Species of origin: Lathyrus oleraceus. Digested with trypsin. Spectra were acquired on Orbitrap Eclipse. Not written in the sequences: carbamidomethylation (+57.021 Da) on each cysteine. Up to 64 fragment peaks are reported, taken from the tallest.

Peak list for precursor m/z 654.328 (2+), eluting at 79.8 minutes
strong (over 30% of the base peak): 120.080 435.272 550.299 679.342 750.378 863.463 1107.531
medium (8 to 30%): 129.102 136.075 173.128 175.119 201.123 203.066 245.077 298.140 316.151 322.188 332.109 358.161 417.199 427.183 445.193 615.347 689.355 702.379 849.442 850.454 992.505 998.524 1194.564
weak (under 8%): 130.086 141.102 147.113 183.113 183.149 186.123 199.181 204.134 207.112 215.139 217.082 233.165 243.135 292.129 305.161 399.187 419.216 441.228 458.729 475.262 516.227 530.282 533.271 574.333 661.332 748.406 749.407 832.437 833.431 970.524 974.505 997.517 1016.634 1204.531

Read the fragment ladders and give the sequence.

The precursor's neutral mass is 1306.641 Da, given m/z 654.328 and charge 2+.

The y series goes from the C-terminus, and its starting value is water plus a proton (19.018):
y1 175.119: +156.101 = R
y2 322.188: +147.069 = F
y3 435.272: +113.084 = L/I
y4 550.299: +115.027 = a mass that would fit D
y5 679.342: +129.043 = E
y6 750.378: +71.036 = A
y7 863.463: +113.085 = L/I
y8 992.505: +129.042 = E
y9 1107.531: +115.026 = D
y10 1194.564: +87.033 = S
Remainder from the last y ion to MH+: 113.08 = L/I

Here is the b series, read from the N-terminus and starting from a proton (1.007):
b2 201.123: +200.116 = a mass that would fit L/I + S, or T + V
b3 316.151: +115.028 = D
b4 445.193: +129.042 = E

Reading, N- to C-terminus: LSDELAE[gap 115.027]LFR (unresolved stretches are given as masses). L is written for L/I.

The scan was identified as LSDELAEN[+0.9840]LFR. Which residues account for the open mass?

N[+0.9840] weighs 115.027, for the gap of 115.027.
Its calculated mass is 1306.640 Da, and the precursor gives 1306.641.

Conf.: 99%
Identified fragments: imm(F) at 120.08, a2 at 173.13, y1 at 175.12, b2-18 at 183.11, b2 at 201.12, int SD at 203.07, int EL-28 at 215.14, int DE-28 at 217.08, int EL at 243.14, int DE at 245.08, b3-18 at 298.14, y2-17 at 305.16, b3 at 316.15, y2 at 322.19, int SDE at 332.11, int DEL at 358.16, a4 at 417.20, b4-18 at 427.18, y3 at 435.27, b4 at 445.19, y4-17 at 533.27, y4 at 550.30, y5-18 at 661.33, y5 at 679.34, y6 at 750.38, y7 at 863.46, y8 at 992.51, y9 at 1107.53, y10 at 1194.56